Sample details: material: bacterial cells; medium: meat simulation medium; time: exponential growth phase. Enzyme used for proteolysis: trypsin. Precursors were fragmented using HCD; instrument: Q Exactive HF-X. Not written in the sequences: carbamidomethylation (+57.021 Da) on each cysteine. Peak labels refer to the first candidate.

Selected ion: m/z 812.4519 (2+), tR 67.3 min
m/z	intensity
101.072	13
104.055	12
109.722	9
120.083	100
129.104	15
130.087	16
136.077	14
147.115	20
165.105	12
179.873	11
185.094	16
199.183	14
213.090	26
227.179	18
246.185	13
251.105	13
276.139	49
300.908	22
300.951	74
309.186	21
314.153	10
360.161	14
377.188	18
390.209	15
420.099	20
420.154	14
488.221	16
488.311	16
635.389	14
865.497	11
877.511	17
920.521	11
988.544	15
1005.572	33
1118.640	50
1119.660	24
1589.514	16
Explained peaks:
Imm-Q	101.072
Imm-F	120.083
y1-H2O+	129.104
y1-NH3+	130.087
y1+	147.115
b2-H2O+	213.090
y2+	246.185
int. FQ	276.139
b3-H2O+	360.161
int. TFQ	377.188
int. ELF	390.209
b4-H2O+	488.221
y4+	488.311
y5+	635.389
y7+	877.511
y8-NH3+	988.544
y8+	1005.572
y9+	1118.640
Peptide call: ETFQLQELFEIVK
Match confidence: fairly high, 90%
Modifications: none
Theoretical neutral mass: 1622.8556 Da
Precursor error: +20.7 ppm
Explained intensity: 57%
Observed mass: 1622.889 Da
Residues the ladder does not order: E1-Q4, E7-L8, E10-I11